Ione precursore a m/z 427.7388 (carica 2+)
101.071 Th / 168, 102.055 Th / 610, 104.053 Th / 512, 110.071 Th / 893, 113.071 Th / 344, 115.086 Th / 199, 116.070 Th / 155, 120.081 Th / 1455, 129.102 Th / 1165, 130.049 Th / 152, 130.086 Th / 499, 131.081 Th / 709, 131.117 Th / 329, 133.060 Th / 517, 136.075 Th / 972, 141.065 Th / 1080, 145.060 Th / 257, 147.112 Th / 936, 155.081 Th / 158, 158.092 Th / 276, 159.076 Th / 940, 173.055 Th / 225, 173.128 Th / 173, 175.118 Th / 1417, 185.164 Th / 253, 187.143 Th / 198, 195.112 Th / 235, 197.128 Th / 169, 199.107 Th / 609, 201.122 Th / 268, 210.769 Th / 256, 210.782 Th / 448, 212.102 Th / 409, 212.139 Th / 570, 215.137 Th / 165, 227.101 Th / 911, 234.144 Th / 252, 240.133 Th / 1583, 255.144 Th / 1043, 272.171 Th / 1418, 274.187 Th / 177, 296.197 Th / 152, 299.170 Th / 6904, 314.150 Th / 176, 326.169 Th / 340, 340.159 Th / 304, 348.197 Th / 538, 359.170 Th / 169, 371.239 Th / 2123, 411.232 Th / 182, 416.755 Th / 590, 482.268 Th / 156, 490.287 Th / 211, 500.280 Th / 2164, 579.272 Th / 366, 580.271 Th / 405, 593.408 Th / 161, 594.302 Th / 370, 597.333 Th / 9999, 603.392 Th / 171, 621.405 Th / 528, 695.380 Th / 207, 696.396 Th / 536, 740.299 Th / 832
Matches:
1. GTVPEVPR (secure)
Theoretical neutral mass: 853.4658 Da | Precursor error: -3.2 ppm | Intensity explained: 66% | Bonds covered: 6 of 7 | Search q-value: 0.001 | Protein match: Endothelin-converting enzyme 1-like (LOC116288204, A0A6P8HDV5) | Residues the ladder does not order: G1-T2
What each peak is: 102.055 is E immonium, 131.081 is a2, 141.065 is b2-H2O, 158.092 is y1-NH3, 159.076 is b2, 173.128 is int TV-CO, 175.118 is y1, 197.128 is int VP, 199.107 is int PE-CO, 201.122 is int TV, 227.101 is int PE, 240.133 is b3-H2O, 255.144 is y2-NH3, 272.171 is y2, 299.170 is y5++, 326.169 is int VPE, 371.239 is y3, 482.268 is y4-H2O, 500.280 is y4, 597.333 is y5, 696.396 is y6

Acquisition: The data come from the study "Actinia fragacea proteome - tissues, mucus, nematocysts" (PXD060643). This sample is of Actinia fragacea origin. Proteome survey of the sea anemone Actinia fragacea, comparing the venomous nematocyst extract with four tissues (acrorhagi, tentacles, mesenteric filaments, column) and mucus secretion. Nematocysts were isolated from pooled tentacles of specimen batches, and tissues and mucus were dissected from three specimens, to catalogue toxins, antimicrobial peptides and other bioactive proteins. Experimental condition: extract: SDT buffer protein extract, trypsin digest. Protease for the digest: trypsin. MS2 spectra: HCD, acquired on Q Exactive HF.